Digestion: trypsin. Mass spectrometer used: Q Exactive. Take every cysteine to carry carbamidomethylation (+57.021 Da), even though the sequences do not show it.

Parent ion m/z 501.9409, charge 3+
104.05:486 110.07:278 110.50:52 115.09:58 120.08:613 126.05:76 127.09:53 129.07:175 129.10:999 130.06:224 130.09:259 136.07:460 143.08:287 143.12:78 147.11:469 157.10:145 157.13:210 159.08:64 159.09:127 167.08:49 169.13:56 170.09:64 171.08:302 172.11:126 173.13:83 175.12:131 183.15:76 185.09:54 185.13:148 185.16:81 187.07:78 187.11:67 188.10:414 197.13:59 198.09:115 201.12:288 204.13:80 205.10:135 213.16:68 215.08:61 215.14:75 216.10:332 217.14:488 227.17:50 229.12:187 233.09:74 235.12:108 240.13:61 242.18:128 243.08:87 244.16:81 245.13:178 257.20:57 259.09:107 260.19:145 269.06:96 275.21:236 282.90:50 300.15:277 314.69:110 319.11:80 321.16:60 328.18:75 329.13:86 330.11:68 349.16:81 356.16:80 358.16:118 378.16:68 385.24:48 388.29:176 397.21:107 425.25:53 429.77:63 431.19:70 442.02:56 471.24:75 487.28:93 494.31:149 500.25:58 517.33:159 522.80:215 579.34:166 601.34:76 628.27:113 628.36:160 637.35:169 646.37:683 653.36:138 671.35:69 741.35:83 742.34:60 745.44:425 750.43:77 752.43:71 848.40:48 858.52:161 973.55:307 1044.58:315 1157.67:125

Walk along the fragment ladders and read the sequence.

The precursor at m/z 501.9409, charge 3+, has a neutral mass of 1502.801 Da.

y series from the C-terminal end, starting value H2O + H+ (19.018):
y1 147.11: +128.09 = K
y2 275.21: +128.10 = K
y3 388.29: +113.08 = L/I
y4 517.33: +129.04 = E
y5 646.37: +129.04 = E
y6 745.44: +99.07 = V
y7 858.52: +113.08 = L/I
y8 973.55: +115.03 = D
y9 1044.58: +71.03 = A
y10 1157.67: +113.09 = L/I
Last y ion to whole peptide (MH+): 346.14 = an unresolved gap

So far the sequence reads [346.14]LADLVEELKK, with masses in place of the unread parts. I and L are not distinguished.

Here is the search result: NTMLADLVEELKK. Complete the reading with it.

346.14 = NTM (calculated 346.131)
Whole peptide: calculated 1502.801 Da, measured 1502.801.

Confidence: 99%
Peak assignments: 104.05 -> immonium M | 129.10 -> y1-H2O | 130.09 -> y1-NH3 | 147.11 -> y1 | 188.10 -> a2 | 198.09 -> b2-H2O | 216.10 -> b2 | 257.20 -> y2-H2O | 275.21 -> y2 | 300.15 -> internal LAD | 314.69 -> y5-H2O²⁺ | 328.18 -> internal DLV | 329.13 -> b3-H2O | 330.11 -> b3-NH3 | 358.16 -> internal VEE | 388.29 -> y3 | 429.77 -> y7²⁺ | 431.19 -> internal MLAD | 471.24 -> internal LVEE | 487.28 -> y8²⁺ | 517.33 -> y4 | 522.80 -> y9²⁺ | 579.34 -> y10²⁺ | 628.27 -> b6-H2O | 628.36 -> y5-H2O | 646.37 -> y5 | 741.35 -> b7-H2O | 742.34 -> b7-NH3 | 745.44 -> y6 | 858.52 -> y7 | 973.55 -> y8 | 1044.58 -> y9 | 1157.67 -> y10